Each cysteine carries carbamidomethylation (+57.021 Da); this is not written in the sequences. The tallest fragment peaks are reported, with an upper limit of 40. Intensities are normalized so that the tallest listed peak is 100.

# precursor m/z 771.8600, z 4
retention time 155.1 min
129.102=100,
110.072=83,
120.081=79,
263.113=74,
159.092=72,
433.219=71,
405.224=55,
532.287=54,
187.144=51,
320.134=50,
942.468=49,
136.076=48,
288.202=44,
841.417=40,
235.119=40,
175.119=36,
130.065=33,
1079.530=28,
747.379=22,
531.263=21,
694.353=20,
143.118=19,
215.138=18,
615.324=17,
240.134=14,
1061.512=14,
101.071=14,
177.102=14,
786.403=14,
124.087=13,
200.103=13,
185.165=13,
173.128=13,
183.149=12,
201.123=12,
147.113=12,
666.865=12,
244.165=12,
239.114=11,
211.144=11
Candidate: EHGIITNWDDMEKIWHHTFYNELR
Confidence: good
Alternative assignments: nothing close
Mods: none; Theoretical neutral mass: 3083.4348 Da; Precursor mass error: -7.8 ppm; Measured neutral mass: 3083.411 Da
Fragment assignments:
mz,ion
110.07,immonium H
120.08,immonium F
136.08,immonium Y
159.09,immonium W
175.12,y1+
187.14,IT-CO internal
215.14,IT internal
239.11,a2+
288.20,y2+
531.26,y8-H2O++
532.29,b5-H2O+
694.35,y5+
747.38,b7-H2O+
841.42,y6+
942.47,y7+
1061.51,y8-H2O+
1079.53,y8+

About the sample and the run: The sample is from Homo sapiens. Sample details: material: fibroblast cells; treatment: interleukin 1-beta; extract: nuclear protein fraction; method: data-dependent LC-MS/MS, Q Exactive, label-free. The experiment used HCD for fragmentation.